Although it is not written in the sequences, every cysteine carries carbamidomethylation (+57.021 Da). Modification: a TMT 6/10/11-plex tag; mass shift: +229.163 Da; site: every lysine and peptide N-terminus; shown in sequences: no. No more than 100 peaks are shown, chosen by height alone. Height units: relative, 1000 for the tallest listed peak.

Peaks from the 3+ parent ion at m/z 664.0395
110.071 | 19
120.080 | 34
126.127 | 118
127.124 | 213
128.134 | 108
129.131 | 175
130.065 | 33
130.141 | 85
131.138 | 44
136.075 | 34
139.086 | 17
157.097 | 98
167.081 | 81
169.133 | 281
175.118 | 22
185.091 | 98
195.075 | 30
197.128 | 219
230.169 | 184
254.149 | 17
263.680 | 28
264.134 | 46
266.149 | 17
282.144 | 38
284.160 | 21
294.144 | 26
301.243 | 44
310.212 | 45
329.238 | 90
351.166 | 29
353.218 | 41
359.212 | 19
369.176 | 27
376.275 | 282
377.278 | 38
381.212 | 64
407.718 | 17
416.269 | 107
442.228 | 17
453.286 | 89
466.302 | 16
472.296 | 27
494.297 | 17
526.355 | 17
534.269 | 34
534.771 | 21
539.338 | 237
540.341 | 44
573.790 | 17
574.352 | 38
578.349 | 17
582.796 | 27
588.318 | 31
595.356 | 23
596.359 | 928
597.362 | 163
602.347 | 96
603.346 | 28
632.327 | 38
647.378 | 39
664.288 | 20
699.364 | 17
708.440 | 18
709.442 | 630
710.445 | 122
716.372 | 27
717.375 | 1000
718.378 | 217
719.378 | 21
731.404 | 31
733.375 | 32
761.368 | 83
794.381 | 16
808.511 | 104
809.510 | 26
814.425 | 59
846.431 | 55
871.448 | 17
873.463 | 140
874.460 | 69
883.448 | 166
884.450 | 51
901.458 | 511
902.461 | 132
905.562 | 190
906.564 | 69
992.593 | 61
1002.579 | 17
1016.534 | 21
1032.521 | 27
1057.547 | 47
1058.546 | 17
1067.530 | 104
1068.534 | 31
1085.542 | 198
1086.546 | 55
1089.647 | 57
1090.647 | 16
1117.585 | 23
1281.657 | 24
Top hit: VSWDPSPSPVLGYK
Match confidence: 0.99
Mods: only the fixed ones
Calculated monoisotopic mass: 1989.0977 Da
Matched intensity: 89%
Backbone bonds with an ion: 13 of 13
Species: Felis catus
Neutral mass: 1989.097 Da
Assignments:
376.275,y1+
539.338,y2+
596.359,y3+
709.442,y4+
808.511,y5+
905.562,y6+
453.286,y6++
992.593,y7+
1089.647,y8+
329.238,b1+
416.269,b2+
602.347,b3+
717.375,b4+
814.425,b5+
901.458,b6+
1085.542,b8+
1281.657,b10+
578.349,y3-H2O+
699.364,b4-H2O+
883.448,b6-H2O+
1067.530,b8-H2O+
301.243,a1+
574.352,a3+
873.463,a6+
1057.547,a8+
157.097,int PS-CO
167.081,int PS-H2O
169.133,int PV-CO
185.091,int PS
197.128,int PV
264.134,int PSP-H2O
266.149,int SPV-H2O
282.144,int PSP
284.160,int SPV
310.212,int PVL
369.176,int PSPS
381.212,int PSPV
494.297,int PSPVL
136.075,Imm-Y
230.169,whole tag
126.127,reporter
127.124,reporter
128.134,reporter
129.131,reporter
130.141,reporter
131.138,reporter
377.278,y1+ 13C
540.341,y2+ 13C
597.362,y3+ 13C
603.346,b3+ 13C
710.445,y4+ 13C
718.378,b4+ 13C
719.378,b4+ 13C2
809.510,y5+ 13C
874.460,a6+ 13C
884.450,b6-H2O+ 13C
902.461,b6+ 13C
906.564,y6+ 13C
1058.546,a8+ 13C
1068.534,b8-H2O+ 13C
1086.546,b8+ 13C
1090.647,y8+ 13C

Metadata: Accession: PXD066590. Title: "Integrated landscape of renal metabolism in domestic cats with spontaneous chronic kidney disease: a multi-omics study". Source species: Felis catus. The proteins were cleaved with trypsin. Instrument used: Orbitrap Fusion Lumos.